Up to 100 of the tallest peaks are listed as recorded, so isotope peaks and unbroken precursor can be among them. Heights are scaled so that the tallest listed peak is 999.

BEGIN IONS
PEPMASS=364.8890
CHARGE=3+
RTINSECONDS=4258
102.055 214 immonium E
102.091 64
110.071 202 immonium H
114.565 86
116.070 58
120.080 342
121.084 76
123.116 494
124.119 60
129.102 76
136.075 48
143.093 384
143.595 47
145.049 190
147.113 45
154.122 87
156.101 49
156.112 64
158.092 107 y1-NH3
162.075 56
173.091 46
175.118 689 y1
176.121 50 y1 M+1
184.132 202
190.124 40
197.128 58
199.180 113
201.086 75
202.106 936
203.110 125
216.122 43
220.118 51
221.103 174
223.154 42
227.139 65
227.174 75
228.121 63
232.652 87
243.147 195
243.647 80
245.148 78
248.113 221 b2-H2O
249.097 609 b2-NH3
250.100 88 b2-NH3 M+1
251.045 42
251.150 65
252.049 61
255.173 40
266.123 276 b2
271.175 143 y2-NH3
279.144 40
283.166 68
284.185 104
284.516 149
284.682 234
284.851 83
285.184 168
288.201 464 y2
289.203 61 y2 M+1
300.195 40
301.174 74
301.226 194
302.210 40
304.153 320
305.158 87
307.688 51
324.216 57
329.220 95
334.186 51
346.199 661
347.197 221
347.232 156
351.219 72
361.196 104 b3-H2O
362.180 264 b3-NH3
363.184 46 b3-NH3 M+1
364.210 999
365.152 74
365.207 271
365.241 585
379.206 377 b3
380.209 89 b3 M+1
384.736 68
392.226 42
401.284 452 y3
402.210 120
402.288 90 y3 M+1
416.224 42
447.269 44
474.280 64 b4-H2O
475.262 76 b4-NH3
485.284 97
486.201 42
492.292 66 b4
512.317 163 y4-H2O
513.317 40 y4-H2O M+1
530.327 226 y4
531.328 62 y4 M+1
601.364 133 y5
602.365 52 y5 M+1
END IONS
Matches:
#1 QHILAELIR (confidence 0.99)
PTMs: none | Error: +0.0 ppm | Intensity explained: 34% | Bond coverage: 7 of 8 | Measured neutral mass: 1091.645 Da | Order not shown by the fragments: Q1-H2

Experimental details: For digestion, trypsin was used. The fragmentation method was HCD, and the measurements were made on Q Exactive.